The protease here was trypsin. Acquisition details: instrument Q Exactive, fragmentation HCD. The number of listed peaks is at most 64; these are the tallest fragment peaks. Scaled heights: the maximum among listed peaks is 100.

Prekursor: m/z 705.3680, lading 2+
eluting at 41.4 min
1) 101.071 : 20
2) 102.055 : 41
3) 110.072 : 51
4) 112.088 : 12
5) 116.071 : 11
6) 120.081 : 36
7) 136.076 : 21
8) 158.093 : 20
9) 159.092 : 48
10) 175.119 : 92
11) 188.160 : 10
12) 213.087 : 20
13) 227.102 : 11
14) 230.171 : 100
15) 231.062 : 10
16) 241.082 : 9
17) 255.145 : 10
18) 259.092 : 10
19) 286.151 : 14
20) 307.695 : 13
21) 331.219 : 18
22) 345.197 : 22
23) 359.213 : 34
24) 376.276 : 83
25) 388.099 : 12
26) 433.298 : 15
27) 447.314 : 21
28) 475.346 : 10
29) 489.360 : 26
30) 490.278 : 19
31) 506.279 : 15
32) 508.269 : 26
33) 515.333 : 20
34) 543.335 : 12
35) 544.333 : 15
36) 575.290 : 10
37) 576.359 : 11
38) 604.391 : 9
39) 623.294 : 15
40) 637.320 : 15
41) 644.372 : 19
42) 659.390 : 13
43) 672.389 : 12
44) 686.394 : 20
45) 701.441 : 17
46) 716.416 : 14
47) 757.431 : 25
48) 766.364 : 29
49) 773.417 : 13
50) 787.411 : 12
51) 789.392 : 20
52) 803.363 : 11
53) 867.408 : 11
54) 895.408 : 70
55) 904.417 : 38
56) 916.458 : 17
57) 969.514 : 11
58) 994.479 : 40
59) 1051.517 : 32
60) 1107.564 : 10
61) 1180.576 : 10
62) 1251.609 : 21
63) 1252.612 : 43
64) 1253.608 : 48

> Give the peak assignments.
imm(Q): 101.071
imm(E): 102.055
imm(R-NH3): 112.088
imm(F): 120.081
y1-NH3: 158.093
y1: 175.119
tag ion: 230.171
y2-NH3: 286.151
a1: 331.219
b1: 359.213
b2: 506.279
y4: 515.333
b3: 637.320
y5: 644.372
b4: 766.364
y6: 773.417
a5: 867.408
b5: 895.408
b6: 994.479
y8: 1051.517
b7: 1107.564

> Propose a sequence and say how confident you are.
[TMT6plex]-EFMEEVIQR
Reliability: near certain, 99%
Another precursor seems to contribute: [TMT6plex]-DETVDDFWR (2+), giving y3 508.269, b3 575.290, y4 623.294, b6 904.417